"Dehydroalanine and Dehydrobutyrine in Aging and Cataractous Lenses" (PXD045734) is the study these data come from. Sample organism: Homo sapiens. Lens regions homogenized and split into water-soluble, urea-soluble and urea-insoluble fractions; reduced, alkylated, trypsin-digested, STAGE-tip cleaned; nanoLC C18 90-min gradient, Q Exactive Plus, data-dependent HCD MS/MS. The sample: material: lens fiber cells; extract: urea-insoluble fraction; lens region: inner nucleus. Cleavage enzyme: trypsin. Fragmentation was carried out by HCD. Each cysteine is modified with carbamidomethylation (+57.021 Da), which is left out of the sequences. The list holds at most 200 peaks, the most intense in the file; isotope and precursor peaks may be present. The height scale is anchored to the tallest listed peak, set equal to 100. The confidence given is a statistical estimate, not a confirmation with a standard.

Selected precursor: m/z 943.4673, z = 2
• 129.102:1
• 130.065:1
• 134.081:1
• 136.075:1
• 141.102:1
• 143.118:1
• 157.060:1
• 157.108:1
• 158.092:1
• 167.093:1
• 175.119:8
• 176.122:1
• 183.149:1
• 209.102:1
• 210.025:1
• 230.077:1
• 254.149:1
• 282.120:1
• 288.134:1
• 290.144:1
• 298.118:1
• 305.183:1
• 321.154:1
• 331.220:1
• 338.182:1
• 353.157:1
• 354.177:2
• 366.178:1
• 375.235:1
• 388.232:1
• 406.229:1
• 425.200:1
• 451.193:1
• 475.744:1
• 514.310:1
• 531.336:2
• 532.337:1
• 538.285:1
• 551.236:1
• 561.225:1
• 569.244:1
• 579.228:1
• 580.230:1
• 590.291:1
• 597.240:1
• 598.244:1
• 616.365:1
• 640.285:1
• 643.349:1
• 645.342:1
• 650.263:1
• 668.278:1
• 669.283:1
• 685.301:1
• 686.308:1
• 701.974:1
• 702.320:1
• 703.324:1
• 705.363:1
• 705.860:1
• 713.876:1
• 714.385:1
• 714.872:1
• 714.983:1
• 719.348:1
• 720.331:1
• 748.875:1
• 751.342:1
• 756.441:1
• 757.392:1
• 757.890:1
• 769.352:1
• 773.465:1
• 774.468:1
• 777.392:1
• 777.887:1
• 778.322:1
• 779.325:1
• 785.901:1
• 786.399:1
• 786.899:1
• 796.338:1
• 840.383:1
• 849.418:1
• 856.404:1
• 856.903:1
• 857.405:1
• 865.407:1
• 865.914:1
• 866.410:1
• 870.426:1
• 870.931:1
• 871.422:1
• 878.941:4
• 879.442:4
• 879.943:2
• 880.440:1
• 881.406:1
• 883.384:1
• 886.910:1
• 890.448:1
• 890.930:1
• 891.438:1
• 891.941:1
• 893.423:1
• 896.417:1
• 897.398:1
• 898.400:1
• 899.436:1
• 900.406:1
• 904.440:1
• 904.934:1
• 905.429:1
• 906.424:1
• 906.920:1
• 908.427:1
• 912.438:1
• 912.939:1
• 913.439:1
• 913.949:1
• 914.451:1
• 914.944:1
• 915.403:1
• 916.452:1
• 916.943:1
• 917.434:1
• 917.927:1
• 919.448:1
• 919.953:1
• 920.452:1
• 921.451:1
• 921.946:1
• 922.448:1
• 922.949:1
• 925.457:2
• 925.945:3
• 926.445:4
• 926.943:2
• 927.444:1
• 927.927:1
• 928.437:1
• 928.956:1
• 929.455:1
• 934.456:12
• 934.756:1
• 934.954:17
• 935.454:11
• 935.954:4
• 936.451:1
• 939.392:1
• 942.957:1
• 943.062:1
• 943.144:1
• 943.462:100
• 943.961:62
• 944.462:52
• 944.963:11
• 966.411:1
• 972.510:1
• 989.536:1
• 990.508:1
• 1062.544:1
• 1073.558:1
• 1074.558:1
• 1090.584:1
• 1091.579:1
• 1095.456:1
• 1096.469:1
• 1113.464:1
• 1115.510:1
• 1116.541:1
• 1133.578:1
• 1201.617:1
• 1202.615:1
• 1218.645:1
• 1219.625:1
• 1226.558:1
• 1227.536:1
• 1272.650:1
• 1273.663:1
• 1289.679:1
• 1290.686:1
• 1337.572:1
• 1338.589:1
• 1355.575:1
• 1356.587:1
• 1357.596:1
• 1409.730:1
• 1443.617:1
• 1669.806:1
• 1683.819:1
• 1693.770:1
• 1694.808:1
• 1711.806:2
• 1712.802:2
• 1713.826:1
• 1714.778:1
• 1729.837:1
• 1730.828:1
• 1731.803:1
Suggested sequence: EWGSHAQTSQ(+0.98)IQ(+0.98)SIRR
Estimated probability: 99%
Competing matches: none
PTMs: deamidation on Q10 and deamidation on Q12; Theoretical neutral mass: 1884.9078 Da; Precursor mass error: +6.5 ppm; Matched intensity: 86%; Bonds covered: 13 of 15; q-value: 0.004; Protein match: Beta-crystallin A3 (CRYBA1, P05813); Protein's organism: Homo sapiens; Order not shown by the fragments: S9-Q10, S13-I14
What each peak is:
175.119  y1
331.220  y2
531.336  y4
773.465  y6
989.536  y8
1090.584  y9
1218.645  y10
1289.679  y11
645.342  y11++
713.876  y12++
757.392  y13++
785.901  y14++
878.941  y15++
597.240  b5
668.278  b6
796.338  b7
1113.464  b10
1226.558  b11
1355.575  b12
1711.806  b15
856.404  b15++
157.108  y1-H2O
158.092  y1-NH3
514.310  y4-NH3
643.349  y5-NH3
756.441  y6-NH3
972.510  y8-NH3
1073.558  y9-NH3
1201.617  y10-NH3
1272.650  y11-NH3
1409.730  y12-NH3
705.363  y12-NH3++
748.875  y13-NH3++
777.392  y14-NH3++
870.426  y15-NH3++
298.118  b2-H2O
579.228  b5-H2O
650.263  b6-H2O
778.322  b7-H2O
966.411  b9-H2O
1095.456  b10-H2O
1337.572  b12-H2O
769.352  b14-H2O++
288.134  a2
569.244  a5
640.285  a6
1683.819  a15
934.456  precursor-H2O++
934.954  precursor-NH3++
943.462  precursor++
209.102  HA internal
282.120  GSH internal
353.157  GSHA internal
176.122  y1 M+1
532.337  y4 M+1
580.230  b5-H2O M+1
598.244  b5 M+1
669.283  b6 M+1
705.860  y12-NH3++ M+1
757.890  y13++ M+1
774.468  y6 M+1
777.887  y14-NH3++ M+1
786.399  y14++ M+1
786.899  y14++ M+2
856.903  b15++ M+1
857.405  b15++ M+2
870.931  y15-NH3++ M+1
879.442  y15++ M+1
879.943  y15++ M+2
880.440  y15++ M+3
935.454  precursor-NH3++ M+1
935.954  precursor-NH3++ M+2
936.451  precursor-NH3++ M+3
943.961  precursor++ M+1
944.462  precursor++ M+2
944.963  precursor++ M+3
1074.558  y9-NH3 M+1
1091.579  y9 M+1
1202.615  y10-NH3 M+1
1273.663  y11-NH3 M+1
1290.686  y11 M+1
1356.587  b12 M+1
1357.596  b12 M+2
1712.802  b15 M+1